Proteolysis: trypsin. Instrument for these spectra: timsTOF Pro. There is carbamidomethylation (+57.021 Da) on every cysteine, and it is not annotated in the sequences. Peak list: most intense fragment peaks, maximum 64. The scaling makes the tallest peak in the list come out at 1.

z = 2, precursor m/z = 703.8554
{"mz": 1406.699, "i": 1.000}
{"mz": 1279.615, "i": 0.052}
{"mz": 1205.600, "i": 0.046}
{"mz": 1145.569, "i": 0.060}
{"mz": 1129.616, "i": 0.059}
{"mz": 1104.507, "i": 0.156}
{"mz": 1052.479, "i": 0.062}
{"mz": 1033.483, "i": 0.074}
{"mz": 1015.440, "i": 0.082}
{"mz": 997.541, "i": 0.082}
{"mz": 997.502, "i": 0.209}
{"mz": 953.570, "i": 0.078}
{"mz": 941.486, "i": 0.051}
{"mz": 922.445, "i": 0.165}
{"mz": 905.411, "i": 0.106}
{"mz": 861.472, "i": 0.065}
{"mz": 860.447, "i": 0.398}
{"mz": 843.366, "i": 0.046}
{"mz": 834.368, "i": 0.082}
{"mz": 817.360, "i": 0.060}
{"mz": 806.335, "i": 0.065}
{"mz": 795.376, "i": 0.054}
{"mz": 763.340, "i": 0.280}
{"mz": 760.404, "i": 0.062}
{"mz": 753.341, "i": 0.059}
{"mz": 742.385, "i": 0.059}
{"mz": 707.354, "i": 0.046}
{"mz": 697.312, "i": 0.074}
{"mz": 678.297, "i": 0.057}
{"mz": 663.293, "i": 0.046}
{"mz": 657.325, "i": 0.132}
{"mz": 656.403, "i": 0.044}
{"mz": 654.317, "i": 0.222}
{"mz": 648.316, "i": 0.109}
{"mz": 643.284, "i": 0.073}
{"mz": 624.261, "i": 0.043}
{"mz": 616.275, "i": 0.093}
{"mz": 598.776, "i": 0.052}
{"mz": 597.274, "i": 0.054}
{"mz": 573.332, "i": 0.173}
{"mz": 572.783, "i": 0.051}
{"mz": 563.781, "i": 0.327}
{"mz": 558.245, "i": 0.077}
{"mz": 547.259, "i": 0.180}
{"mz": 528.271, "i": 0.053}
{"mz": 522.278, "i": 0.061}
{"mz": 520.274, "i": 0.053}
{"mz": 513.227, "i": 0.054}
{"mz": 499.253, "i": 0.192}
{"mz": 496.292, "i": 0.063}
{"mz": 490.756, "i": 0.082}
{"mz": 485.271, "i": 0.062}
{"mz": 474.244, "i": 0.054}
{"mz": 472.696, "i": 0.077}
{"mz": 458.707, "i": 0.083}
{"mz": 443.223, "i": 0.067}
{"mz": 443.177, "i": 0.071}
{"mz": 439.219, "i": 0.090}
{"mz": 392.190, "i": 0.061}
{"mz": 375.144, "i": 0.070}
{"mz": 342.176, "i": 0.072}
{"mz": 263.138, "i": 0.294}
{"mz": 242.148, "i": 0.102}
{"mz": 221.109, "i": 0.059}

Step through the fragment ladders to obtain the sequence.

The precursor ion (m/z 703.8554, charge 2+) has a neutral mass of 1405.696 Da.

Take water plus a proton (19.018) as the start and read the y series from the C-terminus:
y? 573.332: +554.314 = a gap of unknown composition
y? 860.447: +287.115 = a mass that would fit T + W
y? 997.502: +137.055 = H
MH+ minus the last y ion: 409.20 = a gap of unknown composition

b ladder (N-terminus first), start = proton (1.007):
b2 263.138: +262.131 = a mass that would fit V + Y
b4 547.259: +284.121 = a mass that would fit F + H
b5 648.316: +101.057 = T
b6 763.340: +115.024 = D
b7 834.368: +71.028 = A
b8 905.411: +71.043 = A
b9 1033.483: +128.072 = Q
b10 1104.507: +71.024 = A
Last b -> MH+ - H2O (whole peptide): 284.19 = a mass that would fit K + R

The complement of y 997.502 lies 147.07 from b 263.138: F

Together the steps give [gap 262.131]FHTDAAQA[gap 284.19], with each open stretch written as its mass.

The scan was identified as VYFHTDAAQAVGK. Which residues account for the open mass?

- VY: calculated 262.132, observed 262.131
- VGK: calculated 284.185, observed 284.19
Calculated mass 1405.699 Da; observed 1405.696 Da.

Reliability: 99%
Fragment annotation: 263.138 b2, 342.176 int(AAQA), 392.190 b3-H2O, 485.271 y5-NH3, 499.253 y10++, 547.259 b4, 563.781 y11-H2O++, 572.783 y11++, 573.332 y6, 648.316 b5, 654.317 y12++, 742.385 y8-NH3, 763.340 b6, 834.368 b7, 860.447 y9, 905.411 b8, 997.502 y10, 1033.483 b9, 1104.507 b10, 1406.699 prec